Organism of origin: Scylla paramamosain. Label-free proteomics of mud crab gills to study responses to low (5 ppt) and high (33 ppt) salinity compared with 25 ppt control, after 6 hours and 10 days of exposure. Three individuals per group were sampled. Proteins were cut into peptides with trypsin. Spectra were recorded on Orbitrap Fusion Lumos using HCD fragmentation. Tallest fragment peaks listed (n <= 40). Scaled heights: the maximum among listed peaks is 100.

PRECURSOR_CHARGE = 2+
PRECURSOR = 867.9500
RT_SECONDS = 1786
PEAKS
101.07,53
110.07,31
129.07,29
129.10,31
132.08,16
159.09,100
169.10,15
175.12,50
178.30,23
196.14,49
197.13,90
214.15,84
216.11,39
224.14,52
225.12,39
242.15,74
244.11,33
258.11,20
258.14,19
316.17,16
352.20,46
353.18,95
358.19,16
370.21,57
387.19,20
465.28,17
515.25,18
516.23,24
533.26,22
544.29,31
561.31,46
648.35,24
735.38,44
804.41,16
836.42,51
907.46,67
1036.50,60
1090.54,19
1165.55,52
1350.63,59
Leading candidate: QLQIVTTM[Oxidation]GTIQEEK
P(correct): 0.90
Formula: C73H127N19O27S; Calculated mass: 1733.8870 Da; Precursor error: -0.9 ppm; Cleavage: one end was not made by the enzyme
What each peak is: 533.26 -> y4 | 804.41 -> y7 | 242.15 -> b2 | 370.21 -> b3 | 129.10 -> y1-H2O | 258.14 -> y2-H2O | 387.19 -> y3-H2O | 515.25 -> y4-H2O | 516.23 -> y4-NH3 | 224.14 -> b2-H2O | 225.12 -> b2-NH3 | 352.20 -> b3-H2O | 353.18 -> b3-NH3 | 465.28 -> b4-H2O | 101.07 -> a1 | 214.15 -> a2